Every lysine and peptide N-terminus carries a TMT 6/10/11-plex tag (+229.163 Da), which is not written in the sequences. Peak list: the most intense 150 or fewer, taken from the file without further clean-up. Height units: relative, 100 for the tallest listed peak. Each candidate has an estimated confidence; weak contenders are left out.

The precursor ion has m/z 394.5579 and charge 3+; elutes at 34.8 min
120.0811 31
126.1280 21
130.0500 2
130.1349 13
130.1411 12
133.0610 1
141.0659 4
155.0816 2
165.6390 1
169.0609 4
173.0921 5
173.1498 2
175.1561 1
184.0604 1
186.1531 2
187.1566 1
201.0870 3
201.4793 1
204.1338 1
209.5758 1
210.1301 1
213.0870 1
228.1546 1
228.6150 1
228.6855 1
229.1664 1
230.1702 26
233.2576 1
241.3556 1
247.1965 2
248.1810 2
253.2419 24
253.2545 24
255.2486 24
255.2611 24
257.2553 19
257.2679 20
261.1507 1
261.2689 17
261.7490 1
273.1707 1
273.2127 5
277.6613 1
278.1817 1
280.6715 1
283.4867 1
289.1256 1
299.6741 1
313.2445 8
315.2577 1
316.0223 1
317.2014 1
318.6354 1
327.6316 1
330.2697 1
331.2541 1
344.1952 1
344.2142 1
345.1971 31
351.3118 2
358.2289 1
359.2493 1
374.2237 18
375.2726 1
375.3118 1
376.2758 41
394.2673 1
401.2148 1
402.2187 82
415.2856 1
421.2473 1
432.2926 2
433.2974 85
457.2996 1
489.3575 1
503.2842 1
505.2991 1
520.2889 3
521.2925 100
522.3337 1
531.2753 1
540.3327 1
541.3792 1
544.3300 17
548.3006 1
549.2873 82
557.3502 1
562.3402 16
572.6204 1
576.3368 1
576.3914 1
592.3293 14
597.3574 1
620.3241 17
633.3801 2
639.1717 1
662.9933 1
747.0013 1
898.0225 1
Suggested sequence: DGFAEGK [firm, 99%]
Elemental formula: C47[13C]8H86N10[15N]2O16 | Mass error: +2.1 ppm | Cleavages seen: 6 of 6 | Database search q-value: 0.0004
Fragment matches:
376.2758  y(1)
433.2974  y(2)
562.3402  y(3)
633.3801  y(4)
345.1971  b(1)
402.2187  b(2)
549.2873  b(3)
620.3241  b(4)
359.2493  y(1)-NH3
415.2856  y(2)-H2O
544.3300  y(3)-H2O
531.2753  b(3)-H2O
317.2014  a(1)
374.2237  a(2)
521.2925  a(3)
592.3293  a(4)
173.0921  int AE-CO
201.0870  int AE
120.0811  F immonium
230.1702  whole tag
126.1280  tag reporter
130.1349  tag reporter
130.1411  tag reporter

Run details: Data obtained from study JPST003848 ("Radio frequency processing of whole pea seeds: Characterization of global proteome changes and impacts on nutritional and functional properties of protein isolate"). Material from Lathyrus oleraceus subsp. oleraceus was analysed. The sample: material: seed protein isolate. Proteolytic enzyme: trypsin. The spectra were recorded on Q Exactive.